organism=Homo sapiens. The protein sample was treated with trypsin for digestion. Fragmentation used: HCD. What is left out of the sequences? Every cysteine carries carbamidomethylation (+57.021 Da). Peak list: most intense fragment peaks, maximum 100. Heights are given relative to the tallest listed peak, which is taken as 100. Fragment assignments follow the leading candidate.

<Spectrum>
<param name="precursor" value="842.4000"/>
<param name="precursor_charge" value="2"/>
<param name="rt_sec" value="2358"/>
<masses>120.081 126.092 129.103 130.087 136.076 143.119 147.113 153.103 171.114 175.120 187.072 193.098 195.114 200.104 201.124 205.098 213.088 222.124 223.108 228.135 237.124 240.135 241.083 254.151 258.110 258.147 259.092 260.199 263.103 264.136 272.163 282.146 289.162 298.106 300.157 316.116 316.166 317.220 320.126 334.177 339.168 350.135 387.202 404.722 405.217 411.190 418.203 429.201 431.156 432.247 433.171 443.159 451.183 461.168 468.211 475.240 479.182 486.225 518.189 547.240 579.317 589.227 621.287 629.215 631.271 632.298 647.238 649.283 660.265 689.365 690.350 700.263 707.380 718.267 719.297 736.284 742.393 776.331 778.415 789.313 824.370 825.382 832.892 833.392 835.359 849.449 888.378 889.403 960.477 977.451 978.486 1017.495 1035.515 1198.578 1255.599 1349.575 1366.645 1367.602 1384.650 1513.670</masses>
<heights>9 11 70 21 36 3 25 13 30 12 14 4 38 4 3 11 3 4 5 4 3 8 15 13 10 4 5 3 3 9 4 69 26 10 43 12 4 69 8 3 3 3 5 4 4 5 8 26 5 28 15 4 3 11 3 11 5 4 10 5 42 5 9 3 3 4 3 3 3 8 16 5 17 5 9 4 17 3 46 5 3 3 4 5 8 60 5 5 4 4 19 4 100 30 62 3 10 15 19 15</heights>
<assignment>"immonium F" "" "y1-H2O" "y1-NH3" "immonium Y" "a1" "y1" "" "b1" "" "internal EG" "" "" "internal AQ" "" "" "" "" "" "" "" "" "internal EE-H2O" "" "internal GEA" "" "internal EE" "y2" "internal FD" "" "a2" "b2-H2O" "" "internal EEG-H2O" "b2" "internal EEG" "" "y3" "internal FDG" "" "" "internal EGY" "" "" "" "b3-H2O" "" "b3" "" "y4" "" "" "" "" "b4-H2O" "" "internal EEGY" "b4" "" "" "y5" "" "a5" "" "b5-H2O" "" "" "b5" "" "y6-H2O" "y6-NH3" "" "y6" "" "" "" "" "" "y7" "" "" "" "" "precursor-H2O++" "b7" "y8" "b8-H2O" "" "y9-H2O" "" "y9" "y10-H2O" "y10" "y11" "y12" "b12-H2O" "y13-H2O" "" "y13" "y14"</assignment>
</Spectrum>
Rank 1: (+42.01)-KEEGYGEAAQFDGLK - 99%
Mods: acetylation on the N-terminus | Formula: C74H110N18O27 | Mass error: +4.0 ppm | Intensity explained: 74% | Backbone bonds with an ion: 14 of 14 | Taxon: Homo sapiens | Order not shown by the fragments: none